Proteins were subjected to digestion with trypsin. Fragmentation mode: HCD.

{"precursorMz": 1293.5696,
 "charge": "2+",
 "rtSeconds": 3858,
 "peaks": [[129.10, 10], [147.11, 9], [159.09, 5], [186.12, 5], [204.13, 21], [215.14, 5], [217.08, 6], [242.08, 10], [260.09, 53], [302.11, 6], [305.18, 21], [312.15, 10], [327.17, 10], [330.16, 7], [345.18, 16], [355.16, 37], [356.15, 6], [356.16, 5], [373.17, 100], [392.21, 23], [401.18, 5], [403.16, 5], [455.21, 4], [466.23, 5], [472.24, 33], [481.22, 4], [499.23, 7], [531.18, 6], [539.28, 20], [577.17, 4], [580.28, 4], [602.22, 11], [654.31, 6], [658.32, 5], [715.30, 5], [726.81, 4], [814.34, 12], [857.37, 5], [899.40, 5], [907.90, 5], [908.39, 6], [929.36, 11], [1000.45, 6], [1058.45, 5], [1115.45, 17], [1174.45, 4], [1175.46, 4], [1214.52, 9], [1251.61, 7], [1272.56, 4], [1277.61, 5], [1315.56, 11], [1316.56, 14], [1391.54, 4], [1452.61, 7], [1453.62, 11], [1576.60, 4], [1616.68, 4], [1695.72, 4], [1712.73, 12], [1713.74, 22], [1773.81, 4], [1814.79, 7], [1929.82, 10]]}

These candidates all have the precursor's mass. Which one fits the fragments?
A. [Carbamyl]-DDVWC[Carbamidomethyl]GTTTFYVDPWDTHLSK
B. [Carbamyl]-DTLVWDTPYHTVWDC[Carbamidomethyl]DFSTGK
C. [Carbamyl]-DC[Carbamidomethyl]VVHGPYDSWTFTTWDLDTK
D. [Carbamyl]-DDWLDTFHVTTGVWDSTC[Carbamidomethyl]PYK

Option B.

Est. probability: 99%
Peaks accounted for: y1-H2O+ = 129.10; y1+ = 147.11; imm. W = 159.09; y2-H2O+ = 186.12; y2+ = 204.13; internal-TL = 215.14; internal-DT = 217.08; b2-H2O+ = 242.08; b2+ = 260.09; internal-WD = 302.11; y3+ = 305.18; a3+ = 345.18; b3-H2O+ = 355.16; b3+ = 373.17; y4+ = 392.21; internal-VWD = 401.18; internal-WDT = 403.16; b4+ = 472.24; internal-TPYH = 499.23; y5+ = 539.28; internal-WDC[Carbamidomethyl]D = 577.17; y6+ = 654.31; b5+ = 658.32; y12++ = 726.81; y7+ = 814.34; y8+ = 929.36; y9+ = 1115.45; y10+ = 1214.52; y11+ = 1315.56; y11+ 13C = 1316.56; y12+ = 1452.61; y12+ 13C = 1453.62; y14+ = 1712.73; y14+ 13C = 1713.74